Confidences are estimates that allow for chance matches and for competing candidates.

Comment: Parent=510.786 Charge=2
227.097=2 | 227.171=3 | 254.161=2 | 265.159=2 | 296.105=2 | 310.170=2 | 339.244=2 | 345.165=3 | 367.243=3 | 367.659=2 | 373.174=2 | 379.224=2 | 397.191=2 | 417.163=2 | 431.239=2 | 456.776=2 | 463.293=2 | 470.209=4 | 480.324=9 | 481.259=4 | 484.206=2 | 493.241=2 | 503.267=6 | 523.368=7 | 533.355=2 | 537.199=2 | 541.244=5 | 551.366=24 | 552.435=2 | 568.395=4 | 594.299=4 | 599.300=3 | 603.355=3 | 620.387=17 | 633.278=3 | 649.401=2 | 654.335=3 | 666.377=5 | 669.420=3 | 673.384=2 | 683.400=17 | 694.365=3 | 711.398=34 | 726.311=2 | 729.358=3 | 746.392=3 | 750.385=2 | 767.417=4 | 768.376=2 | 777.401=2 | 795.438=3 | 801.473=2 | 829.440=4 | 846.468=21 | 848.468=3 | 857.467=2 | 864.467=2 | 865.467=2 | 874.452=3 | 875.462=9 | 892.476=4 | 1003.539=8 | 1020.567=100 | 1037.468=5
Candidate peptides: {"RPILAC[Carbamidomethyl]YK": 0.99}
Modified residues: carbamidomethylation on C6 | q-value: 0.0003 | Source protein: Protein PML (PML, P29590) | Protein positions: 671-678
Interpreted peaks: 254.161 -> b_2, 339.244 -> a_3, 367.243 -> b_3, 470.209 -> y_3, 480.324 -> b_4, 523.368 -> a_5, 533.355 -> b_5-H2O, 541.244 -> y_4, 551.366 -> b_5, 654.335 -> y_5, 683.400 -> a_6, 694.365 -> b_6-NH3, 711.398 -> b_6, 750.385 -> y_6-NH3, 767.417 -> y_6, 846.468 -> a_7, 864.467 -> y_7, 874.452 -> b_7, 1020.567 -> prec

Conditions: Derived from Homo sapiens. Enzyme used for proteolysis: trypsin. For these measurements the instrument was timsTOF Pro. Fragments with a clear isotope pattern were recalculated as singly charged ions.